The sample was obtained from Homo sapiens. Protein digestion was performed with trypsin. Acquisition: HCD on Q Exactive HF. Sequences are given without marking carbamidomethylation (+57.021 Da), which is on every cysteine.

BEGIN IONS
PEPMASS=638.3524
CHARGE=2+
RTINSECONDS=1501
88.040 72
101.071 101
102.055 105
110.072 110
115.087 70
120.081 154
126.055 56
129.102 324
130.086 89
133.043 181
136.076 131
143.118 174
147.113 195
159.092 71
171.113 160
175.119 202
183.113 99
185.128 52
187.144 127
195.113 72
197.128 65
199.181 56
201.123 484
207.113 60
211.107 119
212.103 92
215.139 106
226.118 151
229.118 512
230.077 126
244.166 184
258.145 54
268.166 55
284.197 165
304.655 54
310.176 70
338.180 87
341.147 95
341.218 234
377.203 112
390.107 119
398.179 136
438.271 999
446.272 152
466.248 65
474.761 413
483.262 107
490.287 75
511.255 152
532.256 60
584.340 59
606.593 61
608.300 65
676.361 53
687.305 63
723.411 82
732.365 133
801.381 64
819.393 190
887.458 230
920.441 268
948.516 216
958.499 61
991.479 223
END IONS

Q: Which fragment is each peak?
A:
ion	m/z
y1	147.11
y2	244.17
y3	341.22
y4	438.27
y7	723.41
y9	948.52
y9++	474.76
b2	229.12
y1-H2O	129.10
y1-NH3	130.09
y9-NH3++	466.25
b2-H2O	211.11
b3-H2O	310.18
a1	102.06
a2	201.12
internal GIP	268.17
internal PQD	341.15
internal PQDGIP	608.30
imm D	88.04
imm Q	101.07

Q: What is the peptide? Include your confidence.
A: EVVPQDGIPPPK [firm, 99%]

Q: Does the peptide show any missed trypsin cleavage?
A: The peptide contains none.